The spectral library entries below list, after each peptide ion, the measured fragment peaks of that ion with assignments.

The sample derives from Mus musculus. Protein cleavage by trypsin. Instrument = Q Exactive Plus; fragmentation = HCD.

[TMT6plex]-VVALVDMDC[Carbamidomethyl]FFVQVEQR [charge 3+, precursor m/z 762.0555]
101.071	6	immonium Q
102.055	5	immonium E
103.054	5	?
104.053	15	immonium M
110.071	9	?
120.081	100	immonium F
133.043	17	immonium C(cam)
133.060	4	?
133.086	4	?
136.075	31	?
158.092	8	y1-17
159.091	15	?
171.076	5	?
175.119	28	y1
183.112	6	?
183.149	5	?
199.132	9	?
201.123	6	internal VE-28
213.086	4	?
215.102	10	internal VD
215.127	6	?
219.079	13	internal DM-28
219.149	7	?
228.134	10	internal VQ
229.118	5	internal VE
230.170	42	whole tag
240.097	5	?
244.092	4	?
247.074	13	internal DM
248.180	21	?
267.148	5	internal FF-28
276.064	4	internal DC[Carbamidomethyl]
280.111	8	?
286.150	8	y2-17
295.143	5	internal FF
301.243	8	a1
303.177	33	y2
316.095	5	?
329.238	19	b1
356.251	5	?
362.100	8	internal DMD
375.202	5	internal FVQ
376.275	25	?
403.197	5	?
424.096	4	?
428.306	21	b2
432.219	14	y3
499.343	41	b3
505.317	6	?
531.287	13	y4
539.337	5	?
558.306	9	?
612.427	54	b4
641.335	6	y5-18
642.318	6	y5-17
659.345	19	y5
671.390	5	?
711.494	27	b5
758.413	24	y6
826.521	48	b6
905.480	20	y7
1052.550	8	y8
1072.586	10	b8
1141.607	9	?
Confidence in the match: 99%

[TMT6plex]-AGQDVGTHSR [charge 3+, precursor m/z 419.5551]
110.071	27	immonium H
112.087	3	immonium R-17
113.071	2	?
121.076	7	?
136.099	63	?
158.092	2	y1-17
175.119	31	y1
175.156	7	?
187.107	6	?
188.159	2	?
191.103	4	y3-18(2+)
200.108	20	y3(2+)
213.116	2	?
225.098	4	internal HS
227.170	26	?
229.185	16	?
229.649	7	?
230.170	40	whole tag
234.098	2	?
239.113	5	internal TH
239.611	2	?
243.647	3	?
245.124	3	y2-17
245.181	11	?
247.196	4	?
248.180	8	?
260.114	2	?
262.150	21	y2
263.191	69	?
272.191	5	?
273.211	8	a1
278.124	3	internal GTH-18
279.142	9	y5(2+)
284.087	5	?
296.135	7	internal GTH
301.206	21	b1
307.110	5	?
328.676	2	y6(2+)
358.228	25	b2
364.173	2	?
375.254	30	?
382.183	6	y3-17
399.209	19	y3
402.228	4	?
404.281	6	?
456.231	2	?
458.291	8	a3
478.212	2	?
486.286	31	b3
500.256	15	y4
512.302	2	?
514.338	8	?
529.329	7	?
531.348	3	?
532.349	46	?
539.268	11	y5-18
540.252	5	y5-17
557.278	63	y5
567.259	2	?
567.346	2	?
584.287	12	b4-17
601.313	100	b4
656.347	9	y6
757.399	6	b6
Confidence in the match: 99%

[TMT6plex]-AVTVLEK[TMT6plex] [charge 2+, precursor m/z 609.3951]
110.071	2	?
120.081	2	?
121.933	1	?
133.086	1	?
148.795	1	?
173.150	5	?
175.156	4	?
176.159	8	?
186.153	3	?
188.159	9	?
191.920	1	?
229.167	2	?
230.169	100	whole tag
248.181	4	?
263.190	2	?
273.211	21	a1
286.822	1	?
301.206	44	b1
315.259	5	?
343.254	4	?
345.197	2	?
359.213	6	?
372.279	13	a2
376.274	40	y1
400.274	29	b2
400.298	1	?
410.147	2	?
415.294	1	?
473.327	17	a3
483.313	2	b3-18
501.321	31	b3
505.317	18	y2
545.293	7	?
556.366	2	?
572.397	7	a4
574.375	2	?
581.469	5	?
581.522	2	?
581.807	1	?
582.381	5	b4-18
600.390	28	b4
614.370	1	?
615.371	2	?
618.400	21	y3
644.360	2	?
673.441	2	?
713.474	16	b5
717.467	10	y4
818.513	18	y5
842.517	9	b6
860.520	4	?
917.583	12	y6
988.618	5	?
1059.655	7	?
1060.655	24	?
Confidence in the match: 99%

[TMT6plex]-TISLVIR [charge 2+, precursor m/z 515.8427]
108.044	4	?
109.076	24	?
110.071	20	?
112.087	7	immonium R-17
115.087	5	?
116.071	11	?
120.081	13	?
136.075	4	?
144.123	6	?
156.113	9	?
158.092	19	y1-17
159.091	5	?
173.149	5	?
175.118	100	y1
175.156	5	?
176.159	6	?
185.164	4	?
186.152	4	?
188.159	9	?
201.101	9	?
201.122	5	?
213.159	4	?
230.169	85	whole tag
245.180	5	?
247.196	4	?
248.180	51	?
262.183	4	?
262.207	5	?
263.191	23	?
271.175	21	y2-17
273.175	9	?
288.203	4	y2
300.191	4	internal SLV
303.222	7	a1
322.033	4	?
331.217	15	b1
337.044	4	?
343.253	6	?
366.157	4	?
370.245	6	y3-17
376.274	10	?
435.263	7	?
444.299	11	b2
453.273	16	?
480.321	4	?
483.334	4	?
484.280	23	?
493.828	6	?
498.331	67	?
506.838	5	parent-18(2+)
513.323	8	b3-18
531.332	37	b3
579.732	4	?
587.387	7	y5
616.421	8	a4
626.406	12	b4-18
644.416	47	b4
700.467	10	y6
715.485	5	a5
743.484	32	b5
801.517	8	?
856.562	4	b6
872.553	17	?
873.554	33	?
Confidence in the match: 99%

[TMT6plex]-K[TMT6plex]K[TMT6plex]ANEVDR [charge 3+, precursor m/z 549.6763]
107.967	4	?
112.087	5	immonium R-17
113.071	2	?
116.071	5	?
155.125	3	?
156.123	6	?
157.108	2	y1-18
157.132	8	?
158.092	7	y1-17
158.129	4	?
158.136	10	?
159.133	6	?
175.118	100	y1
175.156	3	?
176.159	4	?
188.159	5	?
230.169	39	whole tag
247.196	3	?
248.179	6	?
263.191	2	?
273.119	3	y2-17
280.220	4	?
359.223	3	?
389.213	10	y3
401.834	4	?
410.941	7	?
420.273	4	?
420.608	5	?
453.295	4	?
472.846	2	b2(2+)
491.639	10	?
497.638	5	?
497.972	5	?
529.666	7	?
529.998	9	?
538.331	2	?
543.339	2	?
543.670	9	parent-18(3+)
544.002	26	parent-17(3+)
584.154	3	?
587.424	5	b1
615.908	12	?
629.905	12	b5(2+)
657.888	4	?
658.390	5	?
659.395	5	?
667.891	4	?
679.438	5	b6(2+)
709.427	7	?
715.430	4	?
716.934	3	?
736.439	7	?
736.951	39	b7(2+)
738.437	5	?
744.945	19	?
745.445	54	?
745.947	57	?
1314.743	4	?
1315.761	7	?
1316.775	7	?
1330.753	5	?
1332.762	9	?
1334.767	7	?
1336.775	7	?
Confidence in the match: 98%

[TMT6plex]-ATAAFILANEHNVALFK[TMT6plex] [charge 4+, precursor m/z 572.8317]
103.054	3	?
110.071	42	immonium H
120.081	100	immonium F
133.086	4	?
157.133	5	internal LA-28
159.091	4	?
175.118	5	?
185.128	3	internal LA
186.087	3	internal AN
199.180	4	?
211.143	4	?
230.169	43	whole tag
233.164	8	?
248.180	16	?
249.097	5	internal EH-18
252.108	12	internal HN
258.164	7	?
262.174	3	y2(2+)
267.108	6	internal EH
299.170	4	internal LAN
301.206	8	b1
333.166	3	?
340.225	5	?
351.177	4	internal HNV
363.140	6	internal NEH-18
376.274	66	y1
381.150	7	internal NEH
402.253	9	b2
402.743	4	?
424.192	3	?
445.296	4	a3
452.187	4	internal ANEH
459.284	3	?
473.290	32	b3
495.192	5	internal NEHN
516.332	8	a4
523.342	64	y2
529.320	6	y7(2+)
544.327	83	b4
565.271	4	?
566.229	8	?
636.426	29	y3
637.306	3	?
663.401	10	a5
665.297	7	?
679.313	6	?
684.875	7	b11(2+)
685.376	7	b11(2+) 13C
691.395	79	b5
707.463	27	y4
714.489	5	?
727.898	4	?
740.942	5	?
741.895	17	b12(2+)
743.424	4	?
778.378	4	?
791.429	7	b13(2+)
804.479	24	b6
806.536	9	y5
826.949	4	b14(2+)
827.448	5	b14(2+) 13C
917.561	5	b7
920.572	11	y6
1231.684	4	b10
Confidence in the match: 99%